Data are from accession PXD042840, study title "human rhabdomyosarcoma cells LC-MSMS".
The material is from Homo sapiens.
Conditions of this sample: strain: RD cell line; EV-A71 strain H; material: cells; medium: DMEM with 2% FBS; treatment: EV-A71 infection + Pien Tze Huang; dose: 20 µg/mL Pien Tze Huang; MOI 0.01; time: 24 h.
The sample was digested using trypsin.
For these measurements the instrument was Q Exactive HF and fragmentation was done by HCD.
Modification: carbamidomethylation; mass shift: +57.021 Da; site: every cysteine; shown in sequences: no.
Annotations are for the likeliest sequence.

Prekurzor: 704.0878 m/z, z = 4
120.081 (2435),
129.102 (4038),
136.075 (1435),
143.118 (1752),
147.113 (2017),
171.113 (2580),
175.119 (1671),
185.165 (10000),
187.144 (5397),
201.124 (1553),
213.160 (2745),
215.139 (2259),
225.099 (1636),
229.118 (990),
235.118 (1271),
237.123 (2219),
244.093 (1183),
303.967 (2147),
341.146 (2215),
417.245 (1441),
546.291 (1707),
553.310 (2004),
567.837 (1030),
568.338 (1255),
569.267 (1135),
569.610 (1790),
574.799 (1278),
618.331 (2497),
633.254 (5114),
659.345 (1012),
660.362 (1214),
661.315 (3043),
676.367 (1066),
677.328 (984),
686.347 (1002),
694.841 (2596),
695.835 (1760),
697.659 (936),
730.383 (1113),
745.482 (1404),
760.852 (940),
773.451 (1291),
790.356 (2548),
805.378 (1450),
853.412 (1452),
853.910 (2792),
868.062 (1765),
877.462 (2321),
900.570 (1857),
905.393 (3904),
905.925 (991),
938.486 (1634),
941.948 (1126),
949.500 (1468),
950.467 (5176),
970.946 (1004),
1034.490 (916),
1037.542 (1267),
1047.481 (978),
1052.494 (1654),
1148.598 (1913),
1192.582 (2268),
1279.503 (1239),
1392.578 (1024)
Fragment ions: 175.12 -> y1+ +R, 417.25 -> y3+ +LE, 546.29 -> y4+ +E, 661.32 -> y5+ +D, 790.36 -> y6+ +E, 905.39 -> y7+ +D, 1279.50 -> y10+ +DQM, 1392.58 -> y11+ +L, 760.85 -> y12++ +K, 213.16 -> b2+ +LV, 1052.49 -> b9+, 1034.49 -> b9-H2O+, 185.17 -> a2+
Sequences that fit:
1) LVEEHLDSEIQKLDQMDEDELER, probability 99%
Chemical formula: C117H189N31O47S
Theoretical neutral mass: 2812.3073 Da
Precursor mass error: +5.3 ppm
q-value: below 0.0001
Source protein: Thioredoxin domain-containing protein 9 (TXNDC9, O14530)
Residues: 24-46
Measured neutral mass: 2812.322 Da